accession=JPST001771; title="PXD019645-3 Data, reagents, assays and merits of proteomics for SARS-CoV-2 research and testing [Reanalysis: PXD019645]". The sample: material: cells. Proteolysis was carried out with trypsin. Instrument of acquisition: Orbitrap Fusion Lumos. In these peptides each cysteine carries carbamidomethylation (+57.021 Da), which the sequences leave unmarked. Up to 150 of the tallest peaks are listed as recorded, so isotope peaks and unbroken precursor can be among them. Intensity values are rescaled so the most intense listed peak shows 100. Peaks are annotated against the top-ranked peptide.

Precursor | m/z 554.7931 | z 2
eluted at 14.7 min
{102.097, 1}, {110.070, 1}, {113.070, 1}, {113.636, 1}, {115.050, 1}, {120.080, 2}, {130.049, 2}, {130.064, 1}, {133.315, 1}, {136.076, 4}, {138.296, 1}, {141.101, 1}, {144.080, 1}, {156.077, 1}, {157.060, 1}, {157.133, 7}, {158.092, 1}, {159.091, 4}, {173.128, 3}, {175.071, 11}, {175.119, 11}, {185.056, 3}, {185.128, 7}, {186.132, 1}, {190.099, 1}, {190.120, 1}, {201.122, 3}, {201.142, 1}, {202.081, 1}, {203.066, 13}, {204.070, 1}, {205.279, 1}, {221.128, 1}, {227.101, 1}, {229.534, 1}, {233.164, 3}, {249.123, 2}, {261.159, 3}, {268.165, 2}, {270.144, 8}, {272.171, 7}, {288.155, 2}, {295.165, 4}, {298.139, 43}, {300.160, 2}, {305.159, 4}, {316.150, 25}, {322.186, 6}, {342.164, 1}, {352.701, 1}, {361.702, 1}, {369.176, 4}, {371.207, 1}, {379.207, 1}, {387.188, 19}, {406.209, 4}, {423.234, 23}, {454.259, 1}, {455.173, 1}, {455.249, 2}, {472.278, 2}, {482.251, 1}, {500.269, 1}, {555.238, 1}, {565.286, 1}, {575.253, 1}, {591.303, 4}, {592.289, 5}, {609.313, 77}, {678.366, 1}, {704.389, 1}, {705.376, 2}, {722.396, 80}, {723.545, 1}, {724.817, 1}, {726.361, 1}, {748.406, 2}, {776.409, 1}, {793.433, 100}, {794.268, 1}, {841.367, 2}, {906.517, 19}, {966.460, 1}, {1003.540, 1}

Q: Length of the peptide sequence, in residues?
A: Its length is 9 residues.

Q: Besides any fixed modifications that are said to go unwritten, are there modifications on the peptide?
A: Nope.

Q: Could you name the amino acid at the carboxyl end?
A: Arginine, written R.

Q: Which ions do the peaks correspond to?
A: 175.12 = y1+ +R; 322.19 = y2+ +F; 423.23 = y3+ +T; 609.31 = y4+ +W; 305.16 = y4++; 722.40 = y5+ +L; 361.70 = y5++; 793.43 = y6+ +A; 906.52 = y7+ +L; 203.07 = b2+ +DS; 316.15 = b3+ +L; 387.19 = b4+ +A; 500.27 = b5+ +L; 158.09 = y1-NH3+; 406.21 = y3-NH3+; 591.30 = y4-H2O+; 592.29 = y4-NH3+; 704.39 = y5-H2O+; 705.38 = y5-NH3+; 352.70 = y5-H2O++; 776.41 = y6-NH3+; 185.06 = b2-H2O+; 298.14 = b3-H2O+; 369.18 = b4-H2O+; 175.07 = a2+; 288.16 = a3+; 472.28 = a5+; 157.13 = int(LA-CO); 173.13 = int(SL-CO); 185.13 = int(LA); 201.12 = int(SL); 221.13 = int(TF-CO); 249.12 = int(TF); 371.21 = int(ALW); 120.08 = imm(F); 159.09 = imm(W); 186.13 = int(LA) M+1; 204.07 = b2+ M+1

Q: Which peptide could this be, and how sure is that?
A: DSLALWTFR
Est. probability: 0.99
Alternatives: none

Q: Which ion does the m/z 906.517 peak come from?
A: The signal at m/z 906.517 corresponds to y7+, namely the last 7 residues (LALWTFR), charge 1+.

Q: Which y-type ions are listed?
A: y1, y2, y3, y4, y5, y6 and y7.

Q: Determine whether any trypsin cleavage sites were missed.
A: No, none.